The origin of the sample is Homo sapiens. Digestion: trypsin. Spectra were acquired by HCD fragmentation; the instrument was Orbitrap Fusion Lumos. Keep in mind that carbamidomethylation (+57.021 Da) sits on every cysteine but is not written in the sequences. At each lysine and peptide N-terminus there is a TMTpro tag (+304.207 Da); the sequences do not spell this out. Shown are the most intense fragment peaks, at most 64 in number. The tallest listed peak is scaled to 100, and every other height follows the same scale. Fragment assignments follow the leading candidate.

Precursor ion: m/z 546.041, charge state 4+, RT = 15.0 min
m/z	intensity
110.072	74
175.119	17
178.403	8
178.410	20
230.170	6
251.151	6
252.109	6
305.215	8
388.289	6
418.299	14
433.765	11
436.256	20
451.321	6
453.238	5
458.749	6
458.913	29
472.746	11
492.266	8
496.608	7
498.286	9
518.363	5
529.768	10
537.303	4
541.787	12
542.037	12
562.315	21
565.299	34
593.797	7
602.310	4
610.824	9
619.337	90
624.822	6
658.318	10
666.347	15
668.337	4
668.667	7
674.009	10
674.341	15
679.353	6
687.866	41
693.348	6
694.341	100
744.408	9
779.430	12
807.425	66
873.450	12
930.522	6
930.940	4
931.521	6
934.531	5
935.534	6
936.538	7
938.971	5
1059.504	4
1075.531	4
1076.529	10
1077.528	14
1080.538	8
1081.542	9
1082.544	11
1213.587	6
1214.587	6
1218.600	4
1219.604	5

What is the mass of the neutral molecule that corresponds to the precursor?
2180.135 Da [(m/z − 1.00728) × 4].

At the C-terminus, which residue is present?
Arginine, R.

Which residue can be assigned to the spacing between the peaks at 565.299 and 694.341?
The interval measures 129.042 and matches glutamate (E), residue mass 129.043.

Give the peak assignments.
175.119  y1
433.765  y4++
498.286  y5++
562.315  y6++
619.337  y7++
687.866  y8++
458.913  y8+++
744.408  y9++
496.608  y9+++
873.450  y11++
436.256  b1
565.299  b2
694.341  b3
807.425  b4
472.746  b5++
529.768  b6++
593.797  b7++
658.318  b8++
610.824  y7-NH3++
679.353  y8-NH3++
537.303  a2
666.347  a3
779.430  a4
541.787  prec-NH3++++
251.151  int LH
252.109  int HN
110.072  imm. H
305.215  cleaved tag
542.037  prec-NH3++++ iso1

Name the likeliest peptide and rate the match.
MEELHNQEMQKR (prob. 0.99)

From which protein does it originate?
Splicing factor, proline- and glutamine-rich (SFPQ, P23246), residues 549 to 560.

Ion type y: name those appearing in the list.
y1, y4, y5, y6, y7, y8, y9 and y11.